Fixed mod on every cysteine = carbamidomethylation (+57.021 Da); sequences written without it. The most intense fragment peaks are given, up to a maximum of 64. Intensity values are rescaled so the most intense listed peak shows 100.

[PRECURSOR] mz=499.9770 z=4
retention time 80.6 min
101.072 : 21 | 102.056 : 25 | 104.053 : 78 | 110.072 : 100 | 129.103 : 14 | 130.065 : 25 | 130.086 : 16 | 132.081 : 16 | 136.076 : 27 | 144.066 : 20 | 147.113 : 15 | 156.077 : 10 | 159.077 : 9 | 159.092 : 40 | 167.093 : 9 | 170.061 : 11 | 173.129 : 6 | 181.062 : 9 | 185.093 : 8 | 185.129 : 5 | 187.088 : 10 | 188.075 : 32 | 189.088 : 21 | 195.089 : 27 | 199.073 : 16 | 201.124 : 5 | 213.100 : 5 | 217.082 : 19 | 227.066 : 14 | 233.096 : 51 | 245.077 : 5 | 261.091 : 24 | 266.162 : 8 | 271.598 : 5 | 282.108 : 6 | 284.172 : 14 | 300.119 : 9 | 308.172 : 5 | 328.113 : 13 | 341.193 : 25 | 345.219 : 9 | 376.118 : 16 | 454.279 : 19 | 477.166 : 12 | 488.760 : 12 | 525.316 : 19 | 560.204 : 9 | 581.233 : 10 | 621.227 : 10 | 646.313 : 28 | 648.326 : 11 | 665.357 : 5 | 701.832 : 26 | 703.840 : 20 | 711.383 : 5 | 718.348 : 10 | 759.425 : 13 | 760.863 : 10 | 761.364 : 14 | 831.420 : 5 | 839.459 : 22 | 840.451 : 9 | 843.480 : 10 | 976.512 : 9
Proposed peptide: MEDTTQDAEHGAWALGHK - 99%
Modifications: none; Calculated mass: 1995.8745 Da; Mass error: +2.2 ppm; Cleavages seen: 11 of 17; Source protein: Cyclic AMP-responsive element-binding protein 3-like protein 1 (CREB3L1, Q96BA8); Protein positions: 105-122; Taxon: Homo sapiens; Measured neutral mass: 1995.879 Da; Order not fixed by the main ion series: M1-E2, T5-Q6, D7-E9, G11-W13
Peak annotations:
| m/z | ion |
|---|---|
| 110.072 | imm(H) |
| 104.053 | imm(M) |
| 233.096 | a2 |
| 159.092 | imm(W) |
| 646.313 | y12++ |
| 195.089 | internal-HG |
| 701.832 | y13-NH3++ |
| 102.056 | imm(E) |
| 341.193 | y3 |
| 261.091 | b2 |
| 839.459 | y8 |
| 189.088 | internal-DT-CO |
| 101.072 | imm(Q) |
| 454.279 | y4 |
| 525.316 | y5 |
| 217.082 | internal-DT |
| 199.073 | internal-DT-H2O |
| 130.086 | y1-NH3 |
| 376.118 | b3 |
| 147.113 | y1 |
| 227.066 | internal-ED-H2O |
| 129.103 | y1-H2O |
| 284.172 | y2 |
| 761.364 | y14++ 13C |
| 488.760 | y9++ |
| 477.166 | b4 |
| 760.863 | y14++ |
| 560.204 | b5-H2O |
| 167.093 | internal-HG-CO |
| 976.512 | y9 |
| 266.162 | y2-H2O |
| 245.077 | internal-ED |
| 308.172 | internal-LGH |
| 185.129 | internal-AL |

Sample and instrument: This sample is of Homo sapiens origin. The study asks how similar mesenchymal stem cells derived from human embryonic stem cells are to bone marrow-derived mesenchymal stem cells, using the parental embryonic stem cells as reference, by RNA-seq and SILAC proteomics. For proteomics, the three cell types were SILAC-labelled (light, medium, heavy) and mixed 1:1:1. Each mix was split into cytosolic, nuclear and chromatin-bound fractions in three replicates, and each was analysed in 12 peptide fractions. Sample details: material: cultured cells; method: SILAC triplex (light, medium, heavy), Q Exactive HCD DDA; mixed cell types: embryonic stem cells, embryonic stem cell-derived MSC, bone marrow-derived MSC; extract: cytosolic protein fraction; fraction: 2. The peptides come from proteins digested with trypsin. How were the ions fragmented? By HCD.